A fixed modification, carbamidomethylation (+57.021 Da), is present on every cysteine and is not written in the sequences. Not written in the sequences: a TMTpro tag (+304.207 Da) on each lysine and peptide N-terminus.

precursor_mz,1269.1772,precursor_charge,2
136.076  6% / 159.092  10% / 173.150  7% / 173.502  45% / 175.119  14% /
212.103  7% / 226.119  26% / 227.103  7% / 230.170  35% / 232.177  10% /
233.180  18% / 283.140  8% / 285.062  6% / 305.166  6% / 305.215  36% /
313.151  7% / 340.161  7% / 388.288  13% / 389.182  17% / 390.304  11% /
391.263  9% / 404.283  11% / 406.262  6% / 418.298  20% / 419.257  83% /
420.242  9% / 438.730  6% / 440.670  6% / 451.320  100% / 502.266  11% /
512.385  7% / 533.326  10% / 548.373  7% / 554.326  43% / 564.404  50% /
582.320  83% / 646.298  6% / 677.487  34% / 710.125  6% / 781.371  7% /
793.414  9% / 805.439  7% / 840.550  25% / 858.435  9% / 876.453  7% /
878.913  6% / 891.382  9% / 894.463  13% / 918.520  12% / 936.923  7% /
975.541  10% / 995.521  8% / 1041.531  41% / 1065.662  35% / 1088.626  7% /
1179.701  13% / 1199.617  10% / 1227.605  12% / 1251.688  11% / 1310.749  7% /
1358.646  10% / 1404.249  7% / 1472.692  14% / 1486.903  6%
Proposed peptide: NYPNTFWMNPQYLIK (99%)
Molecular formula: C108[13C]14H179N23[15N]4O29S; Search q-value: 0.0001; Species: Rattus norvegicus; Precursor neutral mass: 2536.340 Da
Interpreted peaks:
ion	m/z
y1	451.320
y2	564.404
y3	677.487
y4	840.550
y6	1065.662
y7	1179.701
y8	1310.749
b1	419.257
b2	582.320
b4	793.414
b5	894.463
b6	1041.531
b7	1227.605
b8	1358.646
b9	1472.692
b5-H2O	876.453
a1	391.263
a2	554.326
a7	1199.617
internal PN	212.103
internal PQ	226.119
internal PNT	313.151
internal NPQ	340.161
internal PQY	389.182
internal PQYL	502.266
internal PNTFW	646.298
immonium Y	136.076
immonium W	159.092
intact tag	305.215

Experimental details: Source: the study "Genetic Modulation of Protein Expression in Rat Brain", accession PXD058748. Origin (species): Rattus norvegicus. Sample conditions: material: whole brain. Proteins were subjected to digestion with trypsin. Acquisition details: instrument Orbitrap Fusion, fragmentation HCD.